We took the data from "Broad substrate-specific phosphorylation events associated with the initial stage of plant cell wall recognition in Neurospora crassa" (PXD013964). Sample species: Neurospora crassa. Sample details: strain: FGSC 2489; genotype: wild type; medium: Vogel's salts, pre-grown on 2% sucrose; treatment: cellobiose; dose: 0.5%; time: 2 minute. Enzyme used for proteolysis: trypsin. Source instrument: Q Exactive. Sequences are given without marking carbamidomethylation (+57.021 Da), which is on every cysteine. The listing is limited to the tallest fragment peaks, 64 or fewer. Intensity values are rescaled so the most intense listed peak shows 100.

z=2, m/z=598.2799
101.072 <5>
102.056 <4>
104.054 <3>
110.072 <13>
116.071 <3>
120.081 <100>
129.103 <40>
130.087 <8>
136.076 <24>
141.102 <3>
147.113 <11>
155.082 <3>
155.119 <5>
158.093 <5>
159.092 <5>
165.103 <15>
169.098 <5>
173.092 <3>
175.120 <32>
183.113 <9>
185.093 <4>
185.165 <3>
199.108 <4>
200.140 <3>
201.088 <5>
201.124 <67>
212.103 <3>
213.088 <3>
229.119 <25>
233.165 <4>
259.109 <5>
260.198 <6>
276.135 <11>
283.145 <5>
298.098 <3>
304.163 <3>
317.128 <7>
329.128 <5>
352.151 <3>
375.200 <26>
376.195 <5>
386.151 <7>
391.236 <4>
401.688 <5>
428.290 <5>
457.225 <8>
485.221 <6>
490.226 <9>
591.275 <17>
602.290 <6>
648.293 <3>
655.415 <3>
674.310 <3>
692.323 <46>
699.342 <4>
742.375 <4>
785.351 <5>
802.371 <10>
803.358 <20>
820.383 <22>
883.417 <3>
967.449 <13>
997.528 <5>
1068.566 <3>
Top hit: DLFQTTDAER
Certainty: high
Modifications: none
Elemental formula: C50H78N14O20
Monoisotopic mass: 1194.5517 Da
Precursor mass error: -5.4 ppm
Bond coverage: 8 of 9
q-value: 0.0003
Source protein: Phosphoacetylglucosamine mutase (NCU07458, Q7SD48)
Residues: 472-481
Observed mass: 1194.545 Da
Stretches of unproven order: D1-L2
Labelled peaks:
ion	m/z
imm Q	101.072
imm E	102.056
imm F	120.081
y1-NH3	158.093
int AE-CO	173.092
y1	175.120
int AE	201.088
a2	201.124
b2	229.119
int FQ	276.135
y2	304.163
y3	375.200
y7-H2O++	401.688
y4	490.226
y5	591.275
y6-H2O	674.310
y6	692.323
y7-H2O	802.371
b7-H2O	803.358
y7	820.383
y8	967.449